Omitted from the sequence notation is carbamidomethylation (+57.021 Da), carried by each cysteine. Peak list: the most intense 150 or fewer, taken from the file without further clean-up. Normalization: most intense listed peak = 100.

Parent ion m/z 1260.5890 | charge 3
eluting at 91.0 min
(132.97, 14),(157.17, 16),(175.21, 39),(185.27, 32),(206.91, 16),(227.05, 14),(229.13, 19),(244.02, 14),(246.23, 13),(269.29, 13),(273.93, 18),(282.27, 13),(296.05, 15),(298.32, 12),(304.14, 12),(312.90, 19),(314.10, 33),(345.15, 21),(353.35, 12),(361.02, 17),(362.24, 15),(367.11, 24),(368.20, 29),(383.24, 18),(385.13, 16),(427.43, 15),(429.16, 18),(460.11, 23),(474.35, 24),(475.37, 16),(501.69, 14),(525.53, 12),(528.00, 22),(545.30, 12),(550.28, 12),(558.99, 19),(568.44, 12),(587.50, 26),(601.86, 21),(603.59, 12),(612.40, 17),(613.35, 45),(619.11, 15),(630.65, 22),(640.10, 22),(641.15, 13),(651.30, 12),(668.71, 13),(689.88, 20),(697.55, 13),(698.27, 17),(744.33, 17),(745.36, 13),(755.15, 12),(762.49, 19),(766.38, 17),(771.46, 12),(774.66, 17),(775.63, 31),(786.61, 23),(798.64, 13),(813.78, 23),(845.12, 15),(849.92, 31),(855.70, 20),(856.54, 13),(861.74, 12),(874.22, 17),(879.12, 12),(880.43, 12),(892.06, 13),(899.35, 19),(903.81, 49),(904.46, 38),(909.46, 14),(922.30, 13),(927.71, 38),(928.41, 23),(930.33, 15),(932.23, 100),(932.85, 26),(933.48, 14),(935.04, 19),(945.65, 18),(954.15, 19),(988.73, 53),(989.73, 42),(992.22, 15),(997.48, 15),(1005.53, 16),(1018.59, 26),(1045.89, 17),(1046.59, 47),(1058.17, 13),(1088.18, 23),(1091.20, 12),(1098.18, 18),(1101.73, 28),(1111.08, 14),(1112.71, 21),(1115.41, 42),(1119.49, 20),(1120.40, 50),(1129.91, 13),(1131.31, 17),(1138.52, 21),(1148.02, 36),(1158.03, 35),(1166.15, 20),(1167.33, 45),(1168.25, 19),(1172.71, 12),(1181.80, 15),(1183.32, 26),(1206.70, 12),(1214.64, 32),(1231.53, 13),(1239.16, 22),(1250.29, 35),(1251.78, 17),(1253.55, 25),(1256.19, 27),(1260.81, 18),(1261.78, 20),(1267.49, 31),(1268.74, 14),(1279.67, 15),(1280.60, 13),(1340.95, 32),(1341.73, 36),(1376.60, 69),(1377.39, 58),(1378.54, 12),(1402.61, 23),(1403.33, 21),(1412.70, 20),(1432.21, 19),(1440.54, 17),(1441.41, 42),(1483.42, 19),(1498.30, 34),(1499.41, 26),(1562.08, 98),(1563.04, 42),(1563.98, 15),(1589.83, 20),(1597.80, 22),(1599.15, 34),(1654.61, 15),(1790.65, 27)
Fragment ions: y(1) 175.21, y(2) 304.14, y(6) 766.38, y(15)^2 903.81, y(16)^2 932.23, y(17)^2 988.73, y(18)^2 1045.89, y(19)^2 1138.52, y(20)^2 1167.33, y(22)^2 1267.49, y(23)^2 1340.95, y(24)^2 1376.60, y(26)^2 1440.54, y(29)^2 1562.08, b(2) 185.27, b(3) 314.10, b(4) 474.35, b(5) 587.50, b(8) 786.61, b(25)^2 1251.78, y(9)-NH3 1101.73, a(2) or y(1)-H2O 157.17
Assignment: LAECLAGADGAAFAEGWNLGPADEDCRPVSYLVER
Certainty: confident, 99%
Not ruled out: n/a
Elemental formula: C163H247N45O55S2
Monoisotopic mass: 3778.7356 Da
Mass error: +2.5 ppm
Bonds covered: 20 of 34
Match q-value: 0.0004
From protein: CDP-glucose 4,6-dehydratase (Mchl_0806, B7L0K2)
Protein's organism: Methylorubrum extorquens
Precursor neutral mass: 3778.745 Da
Order not shown by the fragments: L1-A2, G7-A8, G10-A11, A14-E15, P21-D25, C26-V29, S30-V33

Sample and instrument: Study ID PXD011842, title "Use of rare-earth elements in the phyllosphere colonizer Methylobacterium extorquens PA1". The sample comes from Methylorubrum extorquens PA1. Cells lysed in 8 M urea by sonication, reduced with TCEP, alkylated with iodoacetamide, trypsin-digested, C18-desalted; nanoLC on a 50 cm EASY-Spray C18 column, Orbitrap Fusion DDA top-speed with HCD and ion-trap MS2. Sample conditions: strain: PA1; material: bacterial cells. Peptides were generated by digestion with trypsin. The spectra come from Orbitrap Fusion, and fragmentation was by HCD. Fragment m/z values are accurate only to about 0.5.